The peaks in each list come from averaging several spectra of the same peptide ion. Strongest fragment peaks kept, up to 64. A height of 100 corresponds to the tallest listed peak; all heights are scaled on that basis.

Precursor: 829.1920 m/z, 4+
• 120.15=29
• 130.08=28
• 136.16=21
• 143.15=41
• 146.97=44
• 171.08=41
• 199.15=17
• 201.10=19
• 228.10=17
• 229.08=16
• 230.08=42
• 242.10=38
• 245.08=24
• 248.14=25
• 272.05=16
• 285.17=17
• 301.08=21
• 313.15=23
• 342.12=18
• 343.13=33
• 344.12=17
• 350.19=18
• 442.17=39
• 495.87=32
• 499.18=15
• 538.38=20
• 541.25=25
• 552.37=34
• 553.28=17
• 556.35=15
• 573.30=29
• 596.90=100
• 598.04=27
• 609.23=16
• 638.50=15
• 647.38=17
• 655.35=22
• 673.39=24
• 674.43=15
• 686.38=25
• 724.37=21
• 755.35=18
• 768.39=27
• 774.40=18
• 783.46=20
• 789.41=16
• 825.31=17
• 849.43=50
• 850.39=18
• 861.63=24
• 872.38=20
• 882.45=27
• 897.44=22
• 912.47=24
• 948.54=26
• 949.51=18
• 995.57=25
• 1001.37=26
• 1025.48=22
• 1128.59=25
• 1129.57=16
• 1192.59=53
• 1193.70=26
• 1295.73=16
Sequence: AVAAEVGGLNIANDVTQLIGNTPM[Oxidation]VYLNNVVK 99%
Modified residues: oxidation on M24; Molecular formula: C145H241N39O47S; Calculated monoisotopic mass: 3312.7388 Da
Ions assigned:
y10^2+: 596.90
y10: 1192.59
y7: 849.43
y1: 146.97
y4^2+: 230.08
a2: 143.15
b2: 171.08
b5: 442.17
b3: 242.10
y5: 573.30
y1-17: 130.08
b9: 768.39
b10: 882.45
y8: 948.54
y10 13C: 1193.70
b6: 541.25
b11: 995.57
y6: 686.38
b4: 313.15
b8: 655.35
imm Y: 136.16
y7 13C: 850.39
y8 13C: 949.51
y2-18: 228.10
y11^2+: 647.38
a4: 285.17
b14: 1295.73
y14^2+: 789.41

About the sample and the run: Taxon: Zea mays. For these spectra the fragmentation method was HCD. The fragment scans are low resolution (about ±0.5 m/z).